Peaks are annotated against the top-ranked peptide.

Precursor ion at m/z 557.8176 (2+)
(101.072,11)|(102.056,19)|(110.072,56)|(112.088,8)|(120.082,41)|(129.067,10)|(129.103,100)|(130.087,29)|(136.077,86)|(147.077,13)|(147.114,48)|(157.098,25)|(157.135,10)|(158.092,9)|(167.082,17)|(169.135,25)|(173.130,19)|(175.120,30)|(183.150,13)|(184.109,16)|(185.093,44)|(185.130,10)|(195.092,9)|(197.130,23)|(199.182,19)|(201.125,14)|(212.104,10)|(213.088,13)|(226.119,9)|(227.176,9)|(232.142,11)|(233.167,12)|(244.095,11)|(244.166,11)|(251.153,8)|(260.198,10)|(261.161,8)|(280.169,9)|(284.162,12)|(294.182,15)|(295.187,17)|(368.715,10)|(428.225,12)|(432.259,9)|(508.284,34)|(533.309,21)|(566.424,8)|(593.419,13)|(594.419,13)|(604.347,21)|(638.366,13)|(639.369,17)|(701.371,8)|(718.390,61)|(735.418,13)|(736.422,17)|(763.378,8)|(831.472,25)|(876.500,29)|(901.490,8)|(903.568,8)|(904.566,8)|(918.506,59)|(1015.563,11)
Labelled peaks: imm R-NH3 112.088, y1-NH3 158.092, a2 169.135, y1 175.120, b2 197.130, b3 284.162, y4 432.259, y10++ 508.284, y5 533.309, y6 604.347, y7 718.390, y8 831.472, y9 918.506, y10 1015.563
Proposed peptide: VPSINATVASR, probability 99%
Mass error: +5.8 ppm
Explained intensity: 27%
Cleavages seen: 8 of 10
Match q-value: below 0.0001
Species: Candida albicans
Stretches of unproven order: V8-S10

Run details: The sample is from Candida albicans. Digestion was done with trypsin. Fragmentation: HCD; instrument: LTQ Orbitrap Elite.